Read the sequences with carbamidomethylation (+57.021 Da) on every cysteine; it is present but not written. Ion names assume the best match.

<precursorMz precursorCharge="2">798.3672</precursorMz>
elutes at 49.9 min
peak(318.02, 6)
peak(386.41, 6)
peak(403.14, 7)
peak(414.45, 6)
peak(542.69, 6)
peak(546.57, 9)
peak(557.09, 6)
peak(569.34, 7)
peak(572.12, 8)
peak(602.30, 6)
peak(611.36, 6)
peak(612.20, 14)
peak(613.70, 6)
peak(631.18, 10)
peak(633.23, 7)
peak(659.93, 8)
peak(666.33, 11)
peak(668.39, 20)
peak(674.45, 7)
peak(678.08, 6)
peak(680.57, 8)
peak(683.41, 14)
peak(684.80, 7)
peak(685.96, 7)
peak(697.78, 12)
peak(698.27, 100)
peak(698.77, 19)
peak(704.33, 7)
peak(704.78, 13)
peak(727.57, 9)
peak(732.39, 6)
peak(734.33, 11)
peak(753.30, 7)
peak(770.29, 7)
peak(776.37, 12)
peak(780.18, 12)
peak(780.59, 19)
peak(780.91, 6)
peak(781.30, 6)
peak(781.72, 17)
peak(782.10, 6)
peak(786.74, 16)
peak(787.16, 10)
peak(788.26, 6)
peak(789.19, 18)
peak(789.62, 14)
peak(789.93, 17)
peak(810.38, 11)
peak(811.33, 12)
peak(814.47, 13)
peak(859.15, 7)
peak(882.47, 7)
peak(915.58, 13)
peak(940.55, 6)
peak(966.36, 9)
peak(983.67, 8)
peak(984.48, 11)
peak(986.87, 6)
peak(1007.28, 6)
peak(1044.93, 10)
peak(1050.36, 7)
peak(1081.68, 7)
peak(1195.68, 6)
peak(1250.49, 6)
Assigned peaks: y5 = 546.57, y6 +H = 683.41, y7 +M = 814.47, y8 +T = 915.58, y11 2+ +SEE = 631.18, y12 2+ +F = 704.78, b9 = 1050.36, y6-NH3 = 666.33, precursor-H2O 2+ = 789.62
Likeliest peptide: STFSEETMHAQSIK
Estimated confidence: firm
Mods: none
Explained intensity: 15%
Cleavages seen: 6 of 13
Protein's organism: Prymnesium parvum
Observed mass: 1594.720 Da
Residues whose order the peaks leave open: S1-T2, S4-E6, A10-K14

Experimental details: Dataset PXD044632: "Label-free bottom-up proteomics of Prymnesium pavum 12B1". The sample was prepared from Prymnesium parvum. The sample: strain: 12B1; material: lyophilized cell pellet; extract: tryptic peptides (urea/SDS lysate). Protease for the digest: trypsin. Precursors were fragmented using CID; instrument: Orbitrap Fusion. Fragments were measured at unit resolution, so match them within 0.5 m/z.